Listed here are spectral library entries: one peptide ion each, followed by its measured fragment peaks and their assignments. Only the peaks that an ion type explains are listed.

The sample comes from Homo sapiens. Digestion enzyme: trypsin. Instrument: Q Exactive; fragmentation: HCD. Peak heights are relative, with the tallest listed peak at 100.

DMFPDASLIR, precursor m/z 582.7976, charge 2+
86.0974; 99.6 (imm(L/I))
120.0821; 84.2 (imm(F))
175.1214; 13.2 (y1)
201.1259; 5.6 (int(SL))
213.0894; 6.1 (int(PD))
219.0821; 55.2 (a2)
247.0773; 47.7 (b2)
386.2264; 45.8 (y7^2+)
459.7604; 8.3 (y8^2+)
559.3641; 28.1 (y5)
674.3912; 19.5 (y6)
771.4442; 100.0 (y7)
918.5222; 14.3 (y8)
Conf.: almost certain